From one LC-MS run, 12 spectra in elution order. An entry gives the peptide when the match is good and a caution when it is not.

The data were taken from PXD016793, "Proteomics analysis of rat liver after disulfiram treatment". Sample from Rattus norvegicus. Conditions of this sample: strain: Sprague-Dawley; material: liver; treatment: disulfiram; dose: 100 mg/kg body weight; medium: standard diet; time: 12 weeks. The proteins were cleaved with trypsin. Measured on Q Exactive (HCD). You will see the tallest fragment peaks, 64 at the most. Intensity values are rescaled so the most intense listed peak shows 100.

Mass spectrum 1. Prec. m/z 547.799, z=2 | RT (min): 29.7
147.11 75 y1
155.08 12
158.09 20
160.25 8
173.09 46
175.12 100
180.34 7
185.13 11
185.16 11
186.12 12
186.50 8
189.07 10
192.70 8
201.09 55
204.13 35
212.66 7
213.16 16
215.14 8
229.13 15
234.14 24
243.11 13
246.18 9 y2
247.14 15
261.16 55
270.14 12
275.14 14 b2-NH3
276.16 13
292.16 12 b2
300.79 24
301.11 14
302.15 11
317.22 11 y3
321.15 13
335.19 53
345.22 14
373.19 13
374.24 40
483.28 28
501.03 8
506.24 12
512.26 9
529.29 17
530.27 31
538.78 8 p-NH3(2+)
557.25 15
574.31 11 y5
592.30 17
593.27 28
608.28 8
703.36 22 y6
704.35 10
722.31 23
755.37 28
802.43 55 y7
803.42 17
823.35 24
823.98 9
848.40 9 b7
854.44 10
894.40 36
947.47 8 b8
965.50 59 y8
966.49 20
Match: KYVEEQAVK picked at isotope +1
Confidence: confident
Modifications: none; Formula: C49H80N12O16; Cleavages seen: 7 of 8; Protein: Complement factor H-related 2 (Cfhr2, A0A8I6ATZ0)

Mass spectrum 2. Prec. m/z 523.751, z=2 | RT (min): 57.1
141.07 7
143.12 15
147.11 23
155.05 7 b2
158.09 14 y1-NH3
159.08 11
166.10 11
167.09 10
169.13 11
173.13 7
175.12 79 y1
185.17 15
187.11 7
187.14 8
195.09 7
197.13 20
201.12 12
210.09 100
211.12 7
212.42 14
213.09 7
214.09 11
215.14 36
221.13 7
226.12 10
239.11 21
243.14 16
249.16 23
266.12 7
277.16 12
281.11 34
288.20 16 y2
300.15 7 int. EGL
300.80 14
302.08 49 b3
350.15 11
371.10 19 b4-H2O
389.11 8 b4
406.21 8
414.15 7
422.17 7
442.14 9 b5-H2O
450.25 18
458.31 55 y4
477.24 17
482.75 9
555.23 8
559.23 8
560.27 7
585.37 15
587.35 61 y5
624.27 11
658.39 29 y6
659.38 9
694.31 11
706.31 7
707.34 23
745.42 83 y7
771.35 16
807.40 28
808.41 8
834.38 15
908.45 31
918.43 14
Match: D[Dehydrated]GM[Oxidation]SAEGLLR
Confidence: probable
Modifications: dehydration on D1 and oxidation on M3; Formula: C42H71N13O16S; Cleavages seen: 7 of 9; Protein: Regucalcin (Rgn, Q03336)

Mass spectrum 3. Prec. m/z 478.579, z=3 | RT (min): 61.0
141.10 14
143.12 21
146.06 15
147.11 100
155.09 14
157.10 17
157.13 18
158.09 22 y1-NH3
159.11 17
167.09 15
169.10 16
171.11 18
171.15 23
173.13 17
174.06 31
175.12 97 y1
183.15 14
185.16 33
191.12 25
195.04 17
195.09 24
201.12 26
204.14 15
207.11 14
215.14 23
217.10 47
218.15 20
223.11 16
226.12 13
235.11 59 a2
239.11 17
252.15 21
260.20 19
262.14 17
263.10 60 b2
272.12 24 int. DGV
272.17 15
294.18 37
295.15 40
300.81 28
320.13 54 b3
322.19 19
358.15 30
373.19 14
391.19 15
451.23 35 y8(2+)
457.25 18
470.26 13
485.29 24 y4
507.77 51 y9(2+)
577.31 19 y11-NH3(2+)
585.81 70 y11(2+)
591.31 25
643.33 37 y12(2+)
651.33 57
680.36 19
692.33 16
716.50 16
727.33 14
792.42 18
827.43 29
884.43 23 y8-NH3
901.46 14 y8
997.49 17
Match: FDGVLTEGEGPRR picked at isotope +1
Confidence: confident
Modifications: none; Formula: C61H97N19O21; Cleavages seen: 7 of 12; Protein: ERO1-like protein alpha (Ero1a, Q8R4A1)

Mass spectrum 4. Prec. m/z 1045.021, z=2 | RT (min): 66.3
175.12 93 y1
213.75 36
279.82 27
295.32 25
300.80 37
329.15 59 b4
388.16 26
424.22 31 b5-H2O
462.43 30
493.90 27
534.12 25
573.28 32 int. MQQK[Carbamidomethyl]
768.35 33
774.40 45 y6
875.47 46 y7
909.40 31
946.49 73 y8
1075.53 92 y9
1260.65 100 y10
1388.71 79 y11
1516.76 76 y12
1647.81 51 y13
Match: GAAELMQQK[Carbamidomethyl]EATTEQQLR
Confidence: likely

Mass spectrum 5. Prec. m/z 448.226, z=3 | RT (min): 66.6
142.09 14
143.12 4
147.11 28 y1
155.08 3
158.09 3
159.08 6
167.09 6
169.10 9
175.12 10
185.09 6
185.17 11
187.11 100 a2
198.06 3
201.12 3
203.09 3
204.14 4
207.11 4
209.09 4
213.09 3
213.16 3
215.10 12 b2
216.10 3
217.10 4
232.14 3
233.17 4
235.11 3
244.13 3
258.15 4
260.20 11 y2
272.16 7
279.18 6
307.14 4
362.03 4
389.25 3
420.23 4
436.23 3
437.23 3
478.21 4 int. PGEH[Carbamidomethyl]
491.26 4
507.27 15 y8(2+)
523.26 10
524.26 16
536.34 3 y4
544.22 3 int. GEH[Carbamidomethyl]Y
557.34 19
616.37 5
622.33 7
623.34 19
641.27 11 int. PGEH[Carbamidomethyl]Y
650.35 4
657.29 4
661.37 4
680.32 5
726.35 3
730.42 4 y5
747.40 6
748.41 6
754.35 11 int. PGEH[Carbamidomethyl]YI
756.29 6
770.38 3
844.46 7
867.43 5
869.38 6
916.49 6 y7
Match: DVDPGEH[Carbamidomethyl]YIIK
Confidence: likely

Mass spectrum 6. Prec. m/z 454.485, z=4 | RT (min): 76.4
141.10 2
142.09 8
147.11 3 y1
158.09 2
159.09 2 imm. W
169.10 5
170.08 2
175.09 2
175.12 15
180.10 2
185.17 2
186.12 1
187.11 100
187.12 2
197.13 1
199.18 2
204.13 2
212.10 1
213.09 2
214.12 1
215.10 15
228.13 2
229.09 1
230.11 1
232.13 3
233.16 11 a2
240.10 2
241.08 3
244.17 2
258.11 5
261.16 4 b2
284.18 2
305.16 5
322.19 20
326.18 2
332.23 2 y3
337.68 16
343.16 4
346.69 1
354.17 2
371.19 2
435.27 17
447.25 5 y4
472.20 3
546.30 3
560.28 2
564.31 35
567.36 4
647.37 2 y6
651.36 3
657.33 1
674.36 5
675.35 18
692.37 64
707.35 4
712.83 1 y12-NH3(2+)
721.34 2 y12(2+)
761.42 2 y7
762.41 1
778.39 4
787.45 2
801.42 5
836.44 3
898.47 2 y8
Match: IFINNEWHNSLN[Deamidated]GKK
Confidence: probable
Modifications: deamidation on N12; Formula: C82H123N23O24; Cleavages seen: 8 of 14; Protein: Aldehyde dehydrogenase, cytosolic 1 (Aldh1a7, P13601)

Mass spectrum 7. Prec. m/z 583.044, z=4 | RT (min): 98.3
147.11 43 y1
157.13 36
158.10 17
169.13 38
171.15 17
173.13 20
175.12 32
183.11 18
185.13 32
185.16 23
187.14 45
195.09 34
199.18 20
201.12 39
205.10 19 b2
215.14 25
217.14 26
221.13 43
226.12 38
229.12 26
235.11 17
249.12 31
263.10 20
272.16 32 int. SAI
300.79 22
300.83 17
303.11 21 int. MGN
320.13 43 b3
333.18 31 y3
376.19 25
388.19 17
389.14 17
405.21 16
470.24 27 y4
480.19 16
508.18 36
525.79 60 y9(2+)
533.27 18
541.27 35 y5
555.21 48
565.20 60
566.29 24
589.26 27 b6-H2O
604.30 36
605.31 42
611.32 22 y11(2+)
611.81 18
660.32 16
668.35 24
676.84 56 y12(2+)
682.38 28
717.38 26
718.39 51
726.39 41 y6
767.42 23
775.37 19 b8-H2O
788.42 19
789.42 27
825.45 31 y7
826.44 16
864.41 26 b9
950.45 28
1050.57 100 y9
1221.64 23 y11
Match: FGDLSSVSAIMGNPQVK[Carbamidomethyl]AHGEK
Confidence: probable
Modifications: carbamidomethylation on K17; Formula: C100H161N29O33S; Cleavages seen: 12 of 21

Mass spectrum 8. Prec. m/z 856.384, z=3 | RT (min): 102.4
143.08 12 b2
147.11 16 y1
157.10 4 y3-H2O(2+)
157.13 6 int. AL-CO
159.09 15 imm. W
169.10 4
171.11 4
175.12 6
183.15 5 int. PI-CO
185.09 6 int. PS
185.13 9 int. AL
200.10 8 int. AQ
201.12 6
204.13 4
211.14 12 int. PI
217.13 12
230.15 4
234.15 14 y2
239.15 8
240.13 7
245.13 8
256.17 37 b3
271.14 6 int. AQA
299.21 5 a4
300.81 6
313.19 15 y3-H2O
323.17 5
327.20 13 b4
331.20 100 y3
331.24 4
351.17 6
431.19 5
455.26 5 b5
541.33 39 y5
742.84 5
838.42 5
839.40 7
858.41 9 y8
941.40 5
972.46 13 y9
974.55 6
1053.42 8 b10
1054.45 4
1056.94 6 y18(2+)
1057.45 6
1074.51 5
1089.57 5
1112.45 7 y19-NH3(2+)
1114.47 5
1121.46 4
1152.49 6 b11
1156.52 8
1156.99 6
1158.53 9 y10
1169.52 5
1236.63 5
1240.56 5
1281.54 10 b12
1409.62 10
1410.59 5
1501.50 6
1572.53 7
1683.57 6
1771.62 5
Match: AALAQATDC[Carbamidomethyl]EVEQWNSDDPIPSK, carrying a sodium ion in place of a proton (+21.982 Da) at an undetermined site
Confidence: probable
Protein: RCG54768, isoform CRA_b (rCG_54768, A6IJ79)

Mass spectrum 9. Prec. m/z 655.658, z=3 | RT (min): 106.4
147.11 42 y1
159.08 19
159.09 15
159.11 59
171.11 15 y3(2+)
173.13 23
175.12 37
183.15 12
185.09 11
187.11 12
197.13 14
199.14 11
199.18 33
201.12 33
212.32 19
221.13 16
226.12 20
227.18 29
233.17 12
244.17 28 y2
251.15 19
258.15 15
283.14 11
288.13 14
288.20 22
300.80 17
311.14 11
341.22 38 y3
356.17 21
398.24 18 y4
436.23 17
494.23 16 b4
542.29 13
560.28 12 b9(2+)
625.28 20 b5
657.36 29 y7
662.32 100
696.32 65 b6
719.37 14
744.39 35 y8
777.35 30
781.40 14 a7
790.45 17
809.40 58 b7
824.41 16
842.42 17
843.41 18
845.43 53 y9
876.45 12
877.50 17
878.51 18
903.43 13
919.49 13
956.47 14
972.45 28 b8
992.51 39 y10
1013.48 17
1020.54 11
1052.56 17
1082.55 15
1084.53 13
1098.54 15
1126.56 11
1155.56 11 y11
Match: HNELMAIYFTSGTTGPPK picked at isotope +1
Confidence: confident
Modifications: none; Formula: C88H134N22O27S; Cleavages seen: 12 of 17; Protein: Acyl-coenzyme A synthetase ACSM3, mitochondrial (Acsm3, Q6SKG1)

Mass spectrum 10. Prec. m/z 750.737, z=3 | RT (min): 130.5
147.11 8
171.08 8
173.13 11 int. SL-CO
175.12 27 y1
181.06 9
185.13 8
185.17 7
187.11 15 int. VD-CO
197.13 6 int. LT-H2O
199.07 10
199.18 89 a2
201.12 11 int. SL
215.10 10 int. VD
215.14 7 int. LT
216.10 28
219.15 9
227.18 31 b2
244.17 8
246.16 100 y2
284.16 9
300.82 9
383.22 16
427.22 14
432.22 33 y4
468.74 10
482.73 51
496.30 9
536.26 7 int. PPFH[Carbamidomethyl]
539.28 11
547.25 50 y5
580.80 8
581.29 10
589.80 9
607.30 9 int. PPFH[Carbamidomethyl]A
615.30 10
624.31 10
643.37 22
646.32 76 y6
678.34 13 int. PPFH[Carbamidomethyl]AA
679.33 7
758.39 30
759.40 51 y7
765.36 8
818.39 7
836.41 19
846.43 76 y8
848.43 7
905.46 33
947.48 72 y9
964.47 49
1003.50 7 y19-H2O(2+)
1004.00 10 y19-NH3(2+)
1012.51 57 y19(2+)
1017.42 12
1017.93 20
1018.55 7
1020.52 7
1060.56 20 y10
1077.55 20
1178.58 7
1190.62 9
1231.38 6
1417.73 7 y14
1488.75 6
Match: LIPPFH[Carbamidomethyl]AASAQLTSLVDADAR
Confidence: likely

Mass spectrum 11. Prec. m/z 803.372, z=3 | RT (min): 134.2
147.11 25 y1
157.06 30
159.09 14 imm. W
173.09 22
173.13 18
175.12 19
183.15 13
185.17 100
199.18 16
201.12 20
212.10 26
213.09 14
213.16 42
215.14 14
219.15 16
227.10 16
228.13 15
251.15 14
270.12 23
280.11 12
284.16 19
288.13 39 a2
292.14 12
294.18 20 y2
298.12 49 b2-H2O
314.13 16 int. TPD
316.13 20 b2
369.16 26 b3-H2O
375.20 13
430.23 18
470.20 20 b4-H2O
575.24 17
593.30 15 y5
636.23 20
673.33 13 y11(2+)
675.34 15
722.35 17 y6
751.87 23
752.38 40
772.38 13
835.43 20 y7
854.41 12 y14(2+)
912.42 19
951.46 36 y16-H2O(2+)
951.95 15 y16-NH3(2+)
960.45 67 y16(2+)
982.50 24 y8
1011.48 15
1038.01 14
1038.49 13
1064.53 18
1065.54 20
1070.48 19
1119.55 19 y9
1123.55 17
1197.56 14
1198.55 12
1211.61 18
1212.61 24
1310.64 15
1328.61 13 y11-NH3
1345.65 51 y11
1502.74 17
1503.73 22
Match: EWATPDTFNPEHFLENGQFK picked at isotope +1
Confidence: confident
Modifications: none; Formula: C111H151N27O34; Cleavages seen: 11 of 19

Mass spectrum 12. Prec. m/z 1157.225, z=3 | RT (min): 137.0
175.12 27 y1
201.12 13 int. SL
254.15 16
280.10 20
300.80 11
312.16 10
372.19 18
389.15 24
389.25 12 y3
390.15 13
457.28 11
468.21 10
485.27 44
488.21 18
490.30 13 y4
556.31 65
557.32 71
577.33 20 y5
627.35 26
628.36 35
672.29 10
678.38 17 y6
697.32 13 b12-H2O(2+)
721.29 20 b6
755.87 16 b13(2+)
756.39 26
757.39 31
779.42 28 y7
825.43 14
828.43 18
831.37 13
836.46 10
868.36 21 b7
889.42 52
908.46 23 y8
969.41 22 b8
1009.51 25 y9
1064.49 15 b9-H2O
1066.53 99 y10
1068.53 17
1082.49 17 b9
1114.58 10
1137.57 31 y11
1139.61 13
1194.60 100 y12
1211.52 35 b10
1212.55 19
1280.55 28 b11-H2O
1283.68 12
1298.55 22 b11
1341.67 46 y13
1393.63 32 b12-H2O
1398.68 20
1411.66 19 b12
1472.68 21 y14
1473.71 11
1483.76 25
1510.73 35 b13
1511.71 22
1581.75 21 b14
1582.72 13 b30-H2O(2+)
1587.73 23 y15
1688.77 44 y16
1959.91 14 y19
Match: HNPQS[Formyl]EFTLESLVATVTDMFGAGTETTSTTLR
Confidence: unlikely
Other contenders: [Formyl]-HNPQSEFTLESLVATVTDMFGAGTETTSTTLR, unlikely